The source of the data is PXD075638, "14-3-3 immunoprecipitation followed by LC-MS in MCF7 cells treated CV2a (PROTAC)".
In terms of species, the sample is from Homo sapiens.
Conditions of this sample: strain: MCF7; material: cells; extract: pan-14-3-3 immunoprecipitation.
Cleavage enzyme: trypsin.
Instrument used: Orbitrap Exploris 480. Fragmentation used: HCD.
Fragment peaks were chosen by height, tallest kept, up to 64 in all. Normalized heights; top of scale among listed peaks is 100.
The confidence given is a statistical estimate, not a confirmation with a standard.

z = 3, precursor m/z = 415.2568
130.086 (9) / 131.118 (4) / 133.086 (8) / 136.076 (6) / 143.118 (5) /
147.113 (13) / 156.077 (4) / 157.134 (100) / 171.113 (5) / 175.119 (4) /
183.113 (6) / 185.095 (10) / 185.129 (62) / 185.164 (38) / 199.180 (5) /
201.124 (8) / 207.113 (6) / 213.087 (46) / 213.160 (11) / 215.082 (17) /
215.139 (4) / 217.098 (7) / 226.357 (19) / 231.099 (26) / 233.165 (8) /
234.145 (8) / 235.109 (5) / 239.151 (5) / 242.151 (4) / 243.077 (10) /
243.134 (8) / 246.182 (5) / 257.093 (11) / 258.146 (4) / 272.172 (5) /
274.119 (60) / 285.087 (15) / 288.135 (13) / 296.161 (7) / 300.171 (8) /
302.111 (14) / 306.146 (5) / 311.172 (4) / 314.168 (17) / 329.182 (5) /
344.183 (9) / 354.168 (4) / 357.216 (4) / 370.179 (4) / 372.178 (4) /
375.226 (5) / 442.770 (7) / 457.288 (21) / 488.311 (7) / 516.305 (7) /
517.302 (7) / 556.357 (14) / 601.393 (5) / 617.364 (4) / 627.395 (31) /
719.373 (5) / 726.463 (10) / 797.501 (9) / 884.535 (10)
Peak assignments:
175.119 → y1+ +R
272.172 → y2+ +P
457.288 → y4+ +GK
556.357 → y5+ +V
627.395 → y6+ +A
726.463 → y7+ +V
797.501 → y8+ +A
884.535 → y9+ +S
442.770 → y9++
516.305 → y10++ +F
213.160 → b2+ +VL
617.364 → b6+
185.164 → a2+
242.151 → int(AVA)
258.146 → int(SAV)
288.135 → int(FSA-H2O)
306.146 → int(FSA)
329.182 → int(SAVA)
Possible identities: {"VLFSAVAVGKPR": 0.99}
Mods: none; Molecular formula: C58H98N16O14; Mass error: +3.0 ppm; Bonds covered: 9 of 11; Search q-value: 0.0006; Protein match: Serine/threonine-protein phosphatase PGAM5, mitochondrial (PGAM5, Q96HS1); Specificity: one end was not made by the enzyme